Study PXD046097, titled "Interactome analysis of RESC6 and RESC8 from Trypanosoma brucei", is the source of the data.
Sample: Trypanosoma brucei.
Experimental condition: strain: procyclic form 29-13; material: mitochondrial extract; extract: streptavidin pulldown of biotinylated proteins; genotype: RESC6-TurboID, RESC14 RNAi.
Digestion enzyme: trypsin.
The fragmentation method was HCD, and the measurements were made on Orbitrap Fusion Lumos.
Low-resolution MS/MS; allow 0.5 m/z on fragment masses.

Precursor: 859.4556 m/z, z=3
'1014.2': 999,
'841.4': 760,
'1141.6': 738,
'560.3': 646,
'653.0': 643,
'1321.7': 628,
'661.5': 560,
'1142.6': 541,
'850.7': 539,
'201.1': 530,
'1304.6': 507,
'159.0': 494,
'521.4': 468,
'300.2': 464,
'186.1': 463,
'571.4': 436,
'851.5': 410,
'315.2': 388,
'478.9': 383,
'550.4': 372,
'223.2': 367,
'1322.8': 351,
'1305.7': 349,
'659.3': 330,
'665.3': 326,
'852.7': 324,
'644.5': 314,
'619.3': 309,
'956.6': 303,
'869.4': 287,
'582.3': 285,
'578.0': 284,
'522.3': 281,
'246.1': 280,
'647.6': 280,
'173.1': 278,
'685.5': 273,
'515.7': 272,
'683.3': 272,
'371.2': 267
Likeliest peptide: SIVLHPEAHGLTPEEAHEQLQLK
Confidence: good, 90%
PTMs: none; Formula: C114H182N32O36; Theoretical neutral mass: 2575.3395 Da; Intensity explained: 37%; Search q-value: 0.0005; Protein: Uncharacterized protein (Tb07.28B13.860, Q57WE2); Position in protein: 387-409; Measured neutral mass: 2575.345 Da; Order not fixed by the main ion series: S1-I2, L4-H5, E7-G10, P13-A16, H17-K23
Interpreted peaks: {"a2": 173.1, "b2": 201.1, "b3": 300.2, "y3-NH3": 371.2, "b10^2+": 521.4, "b5": 550.4, "b11^2+": 578.0, "b6": 647.6, "y11^2+": 661.5, "b16^2+": 841.4, "y18^2+": 1014.2, "y11": 1321.7, "y11 iso1": 1322.8}